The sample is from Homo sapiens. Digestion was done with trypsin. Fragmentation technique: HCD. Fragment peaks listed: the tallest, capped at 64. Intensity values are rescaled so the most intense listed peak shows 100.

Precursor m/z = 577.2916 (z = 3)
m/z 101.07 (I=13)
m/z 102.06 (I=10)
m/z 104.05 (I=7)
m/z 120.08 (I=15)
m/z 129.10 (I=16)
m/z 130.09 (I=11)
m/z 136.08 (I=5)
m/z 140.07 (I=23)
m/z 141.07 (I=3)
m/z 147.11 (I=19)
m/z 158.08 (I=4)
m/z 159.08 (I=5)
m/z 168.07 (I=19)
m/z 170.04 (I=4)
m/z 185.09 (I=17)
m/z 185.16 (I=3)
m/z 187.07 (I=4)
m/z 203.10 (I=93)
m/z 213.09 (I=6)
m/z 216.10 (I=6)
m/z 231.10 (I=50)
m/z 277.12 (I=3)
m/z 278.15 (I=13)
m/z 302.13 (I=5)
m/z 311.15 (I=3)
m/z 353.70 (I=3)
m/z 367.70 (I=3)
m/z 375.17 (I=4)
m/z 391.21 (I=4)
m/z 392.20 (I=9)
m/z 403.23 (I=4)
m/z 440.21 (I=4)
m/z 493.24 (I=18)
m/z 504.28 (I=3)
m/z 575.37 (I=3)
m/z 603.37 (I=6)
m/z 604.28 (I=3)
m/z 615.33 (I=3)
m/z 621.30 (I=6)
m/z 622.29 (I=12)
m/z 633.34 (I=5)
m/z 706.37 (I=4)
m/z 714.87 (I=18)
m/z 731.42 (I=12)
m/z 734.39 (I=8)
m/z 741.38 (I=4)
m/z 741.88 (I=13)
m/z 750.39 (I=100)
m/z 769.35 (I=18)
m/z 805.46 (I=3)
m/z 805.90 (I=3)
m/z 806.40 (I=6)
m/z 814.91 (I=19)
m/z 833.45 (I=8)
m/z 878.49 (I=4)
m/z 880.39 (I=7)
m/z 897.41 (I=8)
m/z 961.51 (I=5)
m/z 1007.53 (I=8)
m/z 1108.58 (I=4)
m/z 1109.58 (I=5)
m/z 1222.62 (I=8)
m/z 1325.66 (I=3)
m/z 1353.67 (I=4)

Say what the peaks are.
Imm-Q at 101.07 | Imm-E at 102.06 | Imm-M at 104.05 | Imm-F at 120.08 | y1-H2O at 129.10 | y1-NH3 at 130.09 | Imm-Y at 136.08 | y1 at 147.11 | a2 at 203.10 | b2-H2O at 213.09 | int. TN at 216.10 | b2 at 231.10 | int. FE at 277.12 | y2 at 278.15 | b3 at 302.13 | b5^2+ at 311.15 | b6^2+ at 367.70 | y3-NH3 at 375.17 | int. AYR at 391.21 | y3 at 392.20 | y7-H2O^2+ at 440.21 | y4 at 493.24 | b5-NH3 at 604.28 | b5 at 621.30 | y5 at 622.29 | y10^2+ at 633.34 | y11^2+ at 714.87 | b6 at 734.39 | y12-H2O^2+ at 741.38 | y12-NH3^2+ at 741.88 | y12^2+ at 750.39 | y6 at 769.35 | a7 at 805.46 | y13-H2O^2+ at 805.90 | y13-NH3^2+ at 806.40 | y13^2+ at 814.91 | b7 at 833.45 | y7-NH3 at 880.39 | y7 at 897.41 | b8 at 961.51 | b9 at 1108.58 | b9 M+1 at 1109.58

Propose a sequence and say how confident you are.
TEAYRLVQFETNMK
Estimated probability: 0.99

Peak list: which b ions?
b2, b3, b5, b6, b7, b8 and b9.

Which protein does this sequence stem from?
Mitochondrial amidoxime reducing component 2 (MTARC2, Q969Z3), residues 174 to 187.

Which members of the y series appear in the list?
y1, y2, y3, y4, y5, y6, y7, y10, y11, y12 and y13.